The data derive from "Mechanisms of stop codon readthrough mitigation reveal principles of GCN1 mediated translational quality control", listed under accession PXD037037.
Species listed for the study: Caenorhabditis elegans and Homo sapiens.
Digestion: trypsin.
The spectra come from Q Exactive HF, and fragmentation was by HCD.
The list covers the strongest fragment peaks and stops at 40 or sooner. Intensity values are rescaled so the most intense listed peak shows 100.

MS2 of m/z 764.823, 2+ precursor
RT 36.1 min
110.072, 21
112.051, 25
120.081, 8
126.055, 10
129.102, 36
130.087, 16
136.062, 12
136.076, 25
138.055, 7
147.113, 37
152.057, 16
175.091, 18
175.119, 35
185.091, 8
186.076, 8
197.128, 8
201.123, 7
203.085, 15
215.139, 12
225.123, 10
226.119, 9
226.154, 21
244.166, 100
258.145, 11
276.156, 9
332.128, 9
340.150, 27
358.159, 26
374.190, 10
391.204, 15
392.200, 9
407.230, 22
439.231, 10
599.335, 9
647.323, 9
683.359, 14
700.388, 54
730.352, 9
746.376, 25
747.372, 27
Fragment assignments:
147.11: y1 +K
276.16: y2 +E
647.32: y5 +LEE
203.09: b2 +MA
332.13: b3 +E
129.10: y1-H2O
130.09: y1-NH3
258.15: y2-H2O
175.09: a2
Peptide candidates: {"MAEM(ox)QQM(ox)LEEEK": "fairly high, 90%"}
Modified residues: oxidation on M4 and oxidation on M7
Theoretical neutral mass: 1527.6255 Da
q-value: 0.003
Source protein: Non-muscle myosin heavy chain II (nmy-2, Q22869)
Protein positions: 1858-1869
Organism: Caenorhabditis elegans